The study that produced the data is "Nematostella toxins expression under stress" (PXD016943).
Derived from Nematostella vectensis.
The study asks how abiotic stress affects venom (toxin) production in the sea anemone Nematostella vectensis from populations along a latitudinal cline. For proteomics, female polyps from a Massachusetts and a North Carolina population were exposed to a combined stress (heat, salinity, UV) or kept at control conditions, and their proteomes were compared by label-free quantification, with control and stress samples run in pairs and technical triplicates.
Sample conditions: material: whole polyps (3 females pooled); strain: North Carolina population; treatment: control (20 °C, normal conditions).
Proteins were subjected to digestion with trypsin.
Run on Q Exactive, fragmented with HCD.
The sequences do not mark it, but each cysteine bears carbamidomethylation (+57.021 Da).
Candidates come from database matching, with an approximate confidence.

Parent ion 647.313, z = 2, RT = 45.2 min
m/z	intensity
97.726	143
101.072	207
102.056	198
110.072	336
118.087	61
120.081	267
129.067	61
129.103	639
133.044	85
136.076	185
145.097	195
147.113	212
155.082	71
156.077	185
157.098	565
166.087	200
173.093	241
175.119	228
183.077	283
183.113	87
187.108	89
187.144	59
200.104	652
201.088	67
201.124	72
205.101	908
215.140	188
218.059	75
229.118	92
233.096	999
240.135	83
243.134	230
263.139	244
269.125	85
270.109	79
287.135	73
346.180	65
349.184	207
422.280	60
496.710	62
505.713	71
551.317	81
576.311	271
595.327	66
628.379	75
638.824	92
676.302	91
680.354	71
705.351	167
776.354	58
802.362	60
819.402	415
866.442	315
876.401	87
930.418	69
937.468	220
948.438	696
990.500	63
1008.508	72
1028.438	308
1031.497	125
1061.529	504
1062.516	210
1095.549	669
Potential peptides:
1. TMIENENISSR, probability 99%
Theoretical neutral mass: 1292.6031 Da
Protein: CYRIA/CYRIB Rac1 binding domain-containing protein (NEMVEDRAFT_v1g237060, A7SA43)
Organism: Nematostella vectensis
Measured neutral mass: 1292.611 Da
Order not shown by the fragments: T1-M2, N7-I8
Fragment ions: 102.056 -> immonium E, 175.119 -> y1, 205.101 -> a2, 233.096 -> b2, 346.180 -> b3, 349.184 -> y3, 576.311 -> y5, 705.351 -> y6, 819.402 -> y7, 948.438 -> y8, 1061.529 -> y9